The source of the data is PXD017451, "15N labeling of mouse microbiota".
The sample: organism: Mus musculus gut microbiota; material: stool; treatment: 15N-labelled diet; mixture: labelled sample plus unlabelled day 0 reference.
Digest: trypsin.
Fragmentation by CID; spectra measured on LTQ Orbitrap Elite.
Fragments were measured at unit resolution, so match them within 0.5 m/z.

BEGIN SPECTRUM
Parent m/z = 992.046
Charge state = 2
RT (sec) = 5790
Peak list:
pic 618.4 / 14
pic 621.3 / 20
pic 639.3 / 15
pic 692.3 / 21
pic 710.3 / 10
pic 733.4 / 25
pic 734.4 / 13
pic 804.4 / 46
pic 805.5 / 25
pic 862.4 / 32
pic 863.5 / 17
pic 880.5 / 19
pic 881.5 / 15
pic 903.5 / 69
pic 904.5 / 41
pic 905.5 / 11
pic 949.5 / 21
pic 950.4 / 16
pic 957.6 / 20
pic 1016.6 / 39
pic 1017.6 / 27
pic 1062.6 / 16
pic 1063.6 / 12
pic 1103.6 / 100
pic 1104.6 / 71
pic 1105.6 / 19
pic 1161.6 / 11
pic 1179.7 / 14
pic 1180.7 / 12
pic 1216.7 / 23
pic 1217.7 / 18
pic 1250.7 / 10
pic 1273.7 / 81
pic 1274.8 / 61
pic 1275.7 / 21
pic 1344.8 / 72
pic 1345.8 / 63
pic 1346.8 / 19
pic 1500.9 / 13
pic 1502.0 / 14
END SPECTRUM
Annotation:
618.4  y6
733.4  y7
804.4  y8
903.5  y9
1016.6  y10
1103.6  y11
1216.7  y12
1273.7  y13
1344.8  y14
1500.9  y16
639.3  b6
710.3  b7
880.5  b9
1179.7  b12
1250.7  b13
621.3  b6-H2O
692.3  b7-H2O
862.4  b9-H2O
949.5  b10-H2O
1062.6  b11-H2O
1161.6  b12-H2O
734.4  y7 M+1
805.5  y8 M+1
863.5  b9-H2O M+1
904.5  y9 M+1
950.4  b10-H2O M+1
1017.6  y10 M+1
1063.6  b11-H2O M+1
1104.6  y11 M+1
1180.7  b12 M+1
1217.7  y12 M+1
1274.8  y13 M+1
1345.8  y14 M+1
1502.0  y16 M+1
Peptide candidates: {"YFATGVAGLSIVADSLSAIK": "99%"}
Mods: none | Molecular formula: C91H147N21O28 | Bonds covered: 10 of 19 | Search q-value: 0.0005 | Order taken from the database: Y1-T4, G5-V6, S15-K20